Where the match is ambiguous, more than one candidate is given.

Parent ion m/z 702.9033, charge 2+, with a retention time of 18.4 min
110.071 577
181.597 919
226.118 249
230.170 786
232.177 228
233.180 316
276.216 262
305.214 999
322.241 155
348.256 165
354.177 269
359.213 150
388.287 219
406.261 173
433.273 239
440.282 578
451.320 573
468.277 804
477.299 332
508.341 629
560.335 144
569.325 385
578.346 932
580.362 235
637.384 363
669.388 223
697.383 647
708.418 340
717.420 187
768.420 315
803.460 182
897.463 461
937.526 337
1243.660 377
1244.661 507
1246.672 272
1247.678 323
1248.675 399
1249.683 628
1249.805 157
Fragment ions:
ion	m/z
y1 +K[TMTpro]	451.320
y2 +G	508.341
y3 +E	637.384
y4 +A	708.418
y6 +TQ	937.526
b1 +[TMTpro]-Y	468.277
b2 +T	569.325
b3 +Q	697.383
b4 +A	768.420
b5 +E	897.463
a1	440.282
a3	669.388
tag ion	305.214
Leading candidate: [TMTpro]-YTQAEGK[TMTpro] (high, 99%)
Mods: a TMTpro tag on the N-terminus and a TMTpro tag on K7
Molecular formula: C50[13C]14H103N11[15N]4O19
Calculated mass: 1403.7906 Da
Precursor mass error: +1.0 ppm
Intensity explained: 41%
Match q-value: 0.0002
Protein: Acylphosphatase-1 (Acyp1, P56376)
Observed mass: 1403.792 Da

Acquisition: Material from Mus musculus was analysed. The sample: material: liver; mixed channels: liver from 8 mouse strains (129S1/SvImJ, A/J, C57BL/6J, CAST/EiJ, NOD/ShiLtJ, NZO/HlLtJ, PWK/PhJ, WSB/EiJ). Digestion enzyme: trypsin. Fragmentation: HCD; instrument: Orbitrap Eclipse.